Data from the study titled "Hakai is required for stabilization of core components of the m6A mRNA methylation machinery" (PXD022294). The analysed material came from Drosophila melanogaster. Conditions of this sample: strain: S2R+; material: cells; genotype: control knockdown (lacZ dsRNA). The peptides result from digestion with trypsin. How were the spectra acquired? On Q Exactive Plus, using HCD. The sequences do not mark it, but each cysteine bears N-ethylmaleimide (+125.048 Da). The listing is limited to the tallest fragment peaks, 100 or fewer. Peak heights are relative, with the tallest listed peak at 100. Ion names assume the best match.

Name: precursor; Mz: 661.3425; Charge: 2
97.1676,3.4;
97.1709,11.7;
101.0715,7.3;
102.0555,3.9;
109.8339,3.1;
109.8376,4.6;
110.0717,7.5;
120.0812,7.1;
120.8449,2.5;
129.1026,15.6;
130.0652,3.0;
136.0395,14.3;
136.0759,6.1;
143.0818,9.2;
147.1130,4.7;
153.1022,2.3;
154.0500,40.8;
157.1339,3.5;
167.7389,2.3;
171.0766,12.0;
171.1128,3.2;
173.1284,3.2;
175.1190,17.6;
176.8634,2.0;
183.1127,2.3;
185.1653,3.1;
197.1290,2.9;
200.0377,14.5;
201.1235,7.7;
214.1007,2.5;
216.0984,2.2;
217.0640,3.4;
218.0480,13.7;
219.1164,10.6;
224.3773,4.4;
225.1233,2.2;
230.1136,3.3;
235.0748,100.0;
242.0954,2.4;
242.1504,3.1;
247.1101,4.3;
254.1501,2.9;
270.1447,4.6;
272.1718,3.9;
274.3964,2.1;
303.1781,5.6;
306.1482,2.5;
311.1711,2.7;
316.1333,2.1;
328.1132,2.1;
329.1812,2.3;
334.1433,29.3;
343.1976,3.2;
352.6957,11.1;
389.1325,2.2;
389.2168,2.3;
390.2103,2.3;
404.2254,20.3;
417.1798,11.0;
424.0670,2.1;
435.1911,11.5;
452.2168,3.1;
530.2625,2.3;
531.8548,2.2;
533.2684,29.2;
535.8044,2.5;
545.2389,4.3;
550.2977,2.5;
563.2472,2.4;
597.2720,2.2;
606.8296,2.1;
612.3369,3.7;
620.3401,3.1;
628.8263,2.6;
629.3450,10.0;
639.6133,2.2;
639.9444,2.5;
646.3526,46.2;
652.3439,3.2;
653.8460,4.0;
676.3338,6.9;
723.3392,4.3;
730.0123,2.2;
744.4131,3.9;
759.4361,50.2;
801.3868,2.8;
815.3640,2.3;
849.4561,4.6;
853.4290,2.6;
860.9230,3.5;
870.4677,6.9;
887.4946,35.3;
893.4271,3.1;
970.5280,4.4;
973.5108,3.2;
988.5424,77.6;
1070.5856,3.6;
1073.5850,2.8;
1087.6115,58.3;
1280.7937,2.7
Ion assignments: y1 (175.12) | y2 (303.18) | y3 (404.23) | y4 (533.27) | y5 (646.35) | y6 (759.44) | y7 (887.49) | y8 (988.54) | y9 (1087.61) | b2 (235.07) | b3 (334.14) | b4 (435.19) | b5 (563.25) | b6 (676.33) | y7-NH3 (870.47) | y8-H2O (970.53) | y9-NH3 (1070.59) | b2-CH4SO (171.08) | b2-H2O (217.06) | b3-CH4SO (270.14) | b3-H2O (316.13) | b4-H2O (417.18) | b5-H2O (545.24) | b6-CH4SO (612.34) | a3 (306.15) | p-CH4SO^2 (629.35) | p-H2O^2 (652.34) | internal VT-CO (173.13) | internal VT-H2O (183.11) | internal VT (201.12) | internal M[Oxidation]V-CO (219.12) | internal TQ (230.11) | internal QL (242.15) | internal M[Oxidation]V (247.11) | internal VTQ-H2O (311.17) | internal VTQ (329.18) | internal TQL (343.20) | Q immonium (101.07) | E immonium (102.06)
Call: SM[Oxidation]VTQLLETQR
Confidence: 99%
Next best: n/a
Elemental formula: C54H96N16O20S | Calculated monoisotopic mass: 1320.6708 Da | Error: -0.2 ppm | Backbone bonds with an ion: 9 of 10 | Protein: Epidermal growth factor receptor pathway substrate clone 15, isoform A (Eps-15, Q9W111) | Protein's organism: Drosophila melanogaster | Neutral mass: 1320.670 Da